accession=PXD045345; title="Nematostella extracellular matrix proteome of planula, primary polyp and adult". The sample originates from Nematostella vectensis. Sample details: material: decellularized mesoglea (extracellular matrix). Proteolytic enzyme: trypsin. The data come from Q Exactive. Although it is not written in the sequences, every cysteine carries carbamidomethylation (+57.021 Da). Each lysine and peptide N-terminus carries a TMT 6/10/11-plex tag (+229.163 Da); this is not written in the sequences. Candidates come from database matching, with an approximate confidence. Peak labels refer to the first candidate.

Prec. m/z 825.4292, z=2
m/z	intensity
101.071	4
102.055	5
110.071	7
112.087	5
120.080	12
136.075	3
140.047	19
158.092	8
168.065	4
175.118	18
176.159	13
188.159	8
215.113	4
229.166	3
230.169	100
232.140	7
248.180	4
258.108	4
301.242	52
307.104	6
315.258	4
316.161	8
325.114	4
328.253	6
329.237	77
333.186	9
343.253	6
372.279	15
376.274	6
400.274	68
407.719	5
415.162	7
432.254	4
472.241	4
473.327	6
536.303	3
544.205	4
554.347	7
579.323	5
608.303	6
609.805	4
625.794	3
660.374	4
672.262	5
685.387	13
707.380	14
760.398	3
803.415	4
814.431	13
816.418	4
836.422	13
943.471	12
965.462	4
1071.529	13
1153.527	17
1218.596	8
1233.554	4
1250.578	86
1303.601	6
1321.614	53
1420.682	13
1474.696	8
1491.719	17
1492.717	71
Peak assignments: 101.07 immonium Q | 102.06 immonium E | 112.09 immonium R-17 | 120.08 immonium F | 158.09 y1-17 | 175.12 y1 | 215.11 y2-17 | 230.17 intact tag | 232.14 y2 | 258.11 internal-EQ | 301.24 a1 | 316.16 y3-17 | 329.24 b1 | 333.19 y3 | 372.28 a2 | 400.27 b2 | 415.16 internal-PGME | 432.25 y4 | 544.21 internal-PGMEE | 554.35 b4 | 579.32 y5 | 625.79 y11(2+) | 672.26 internal-PGMEEQ | 685.39 b5 | 707.38 y6 | 814.43 b6 | 816.42 parent-18(2+) | 836.42 y7 | 943.47 b7 | 965.46 y8 | 1071.53 b8 | 1153.53 y10 | 1218.60 b9 | 1233.55 y11-17 | 1250.58 y11 | 1303.60 y12-18 | 1321.61 y12
Interpretation: VAPGMEEQFVTGR
Match confidence: 99%
Other possibilities: none found
Cleavages seen: 12 of 12
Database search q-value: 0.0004
Taxon: Nematostella vectensis
Neutral mass: 1648.844 Da
Residues the ladder does not order: none